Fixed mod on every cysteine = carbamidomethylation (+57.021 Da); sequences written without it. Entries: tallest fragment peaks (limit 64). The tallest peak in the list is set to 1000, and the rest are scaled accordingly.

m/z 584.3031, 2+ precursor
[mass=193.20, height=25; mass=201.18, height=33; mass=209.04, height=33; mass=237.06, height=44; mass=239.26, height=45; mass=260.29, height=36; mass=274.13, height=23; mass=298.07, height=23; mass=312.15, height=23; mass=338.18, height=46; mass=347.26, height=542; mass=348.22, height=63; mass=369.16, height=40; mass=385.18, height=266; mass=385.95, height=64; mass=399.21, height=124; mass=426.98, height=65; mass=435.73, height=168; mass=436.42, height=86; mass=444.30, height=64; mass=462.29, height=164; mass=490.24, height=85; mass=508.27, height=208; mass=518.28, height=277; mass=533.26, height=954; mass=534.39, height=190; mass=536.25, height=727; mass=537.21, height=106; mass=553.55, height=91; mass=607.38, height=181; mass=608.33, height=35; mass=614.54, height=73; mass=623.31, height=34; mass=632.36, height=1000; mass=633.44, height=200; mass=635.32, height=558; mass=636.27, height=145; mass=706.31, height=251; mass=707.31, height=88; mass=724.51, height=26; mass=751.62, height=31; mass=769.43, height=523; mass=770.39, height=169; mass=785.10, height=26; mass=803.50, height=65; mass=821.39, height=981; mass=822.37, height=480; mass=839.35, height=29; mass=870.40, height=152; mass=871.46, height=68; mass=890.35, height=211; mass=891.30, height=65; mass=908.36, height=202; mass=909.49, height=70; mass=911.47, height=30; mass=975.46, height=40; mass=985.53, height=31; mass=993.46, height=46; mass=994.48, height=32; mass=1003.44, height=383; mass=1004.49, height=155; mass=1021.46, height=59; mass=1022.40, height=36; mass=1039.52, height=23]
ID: (-17.03)-QSVTHVADSIK
Estimated confidence: confident, 99%
Runners-up: none close
PTMs: cyclisation to pyroglutamate on the N-terminus
Precursor mass error: -1.3 ppm
Share of listed intensity explained: 86%
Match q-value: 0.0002
Protein: Putative sensory transducer protein YvaQ (yvaQ, O32239)
Residues: 482-492
Observed mass: 1166.592 Da
Peak labels: 632.36 (y6); 821.39 (b8); 533.26 (y5); 536.25 (b5); 635.32 (b6); 347.26 (y3); 769.43 (y7); 822.37 (b8 13C); 1003.44 (b10-H2O); 518.28 (b5-H2O); 385.18 (y7++); 706.31 (b7); 890.35 (b9-H2O); 508.27 (a5); 908.36 (b9); 633.44 (y6 13C); 534.39 (y5 13C); 770.39 (y7 13C); 435.73 (y8++); 462.29 (y4); 870.40 (y8); 636.27 (b6 13C); 399.21 (b4); 537.21 (b5 13C); 707.31 (b7 13C); 909.49 (b9 13C); 871.46 (y8 13C); 803.50 (b8-H2O); 444.30 (y4-H2O); 1021.46 (b10); 993.46 (a10); 1022.40 (b10 13C); 260.29 (y2); 1039.52 (y10-NH3); 298.07 (b3)

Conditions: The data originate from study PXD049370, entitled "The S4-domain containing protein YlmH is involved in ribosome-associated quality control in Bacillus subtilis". Organism of origin: Bacillus subtilis subsp. subtilis str. 168. Conditions of this sample: strain: 168; material: cells; medium: LB; extract: anti-FLAG affinity pull-down, in-gel tryptic digest. The proteins had been digested by trypsin. Spectra were acquired on Q Exactive Plus. Expect fragment mass errors of up to 0.5 m/z.